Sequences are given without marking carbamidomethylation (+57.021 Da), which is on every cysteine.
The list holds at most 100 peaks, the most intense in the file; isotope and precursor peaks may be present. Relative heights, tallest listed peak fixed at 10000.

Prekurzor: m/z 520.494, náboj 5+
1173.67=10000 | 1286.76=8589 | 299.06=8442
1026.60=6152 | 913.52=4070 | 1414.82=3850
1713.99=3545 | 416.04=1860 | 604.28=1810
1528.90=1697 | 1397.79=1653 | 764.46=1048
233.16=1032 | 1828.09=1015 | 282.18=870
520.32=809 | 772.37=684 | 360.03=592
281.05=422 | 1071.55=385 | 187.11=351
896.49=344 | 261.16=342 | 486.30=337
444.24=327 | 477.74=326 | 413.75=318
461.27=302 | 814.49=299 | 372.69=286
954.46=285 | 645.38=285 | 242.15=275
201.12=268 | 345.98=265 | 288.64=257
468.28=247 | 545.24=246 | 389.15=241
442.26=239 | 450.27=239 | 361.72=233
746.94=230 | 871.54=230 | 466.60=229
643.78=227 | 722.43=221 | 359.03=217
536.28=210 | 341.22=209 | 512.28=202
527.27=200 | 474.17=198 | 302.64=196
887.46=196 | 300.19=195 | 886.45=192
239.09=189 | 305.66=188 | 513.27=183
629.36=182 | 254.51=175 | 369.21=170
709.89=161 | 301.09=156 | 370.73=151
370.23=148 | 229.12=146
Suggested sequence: SKDLCPAISVLQLFLSSPRPTLR (99%)
Elemental formula: C116H196N32O33S
Explained intensity: 70%
Bonds covered: 13 of 22
Labelled peaks: 187.11 = SV internal, 201.12 = IS internal, 233.16 = LF-CO internal, 242.15 = LQ internal, 261.16 = LF internal, 282.18 = PAI internal, 300.19 = ISV internal, 302.64 = b5^2+, 341.22 = VLQ internal, 361.72 = y6-NH3^2+, 369.21 = PAIS internal, 370.23 = y6^2+, 413.75 = y7^2+, 444.24 = b4, 468.28 = PAISV internal, 477.74 = b9-H2O^2+, 486.30 = y4, 527.27 = b10-H2O^2+, 536.28 = b10^2+, 604.28 = b5, 722.43 = y6-NH3, 764.46 = y13^2+, 772.37 = b7, 896.49 = y8-NH3, 913.52 = y8, 954.46 = b9-H2O, 1026.60 = y9, 1071.55 = b10, 1173.67 = y10, 1286.76 = y11, 1397.79 = y12-NH3, 1414.82 = y12, 1713.99 = y15

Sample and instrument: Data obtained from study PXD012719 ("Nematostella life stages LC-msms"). Sample origin: Nematostella vectensis. Digestion: trypsin. Spectra from Q Exactive. Where isotope peaks gave a fragment's charge, it was converted to its singly charged m/z.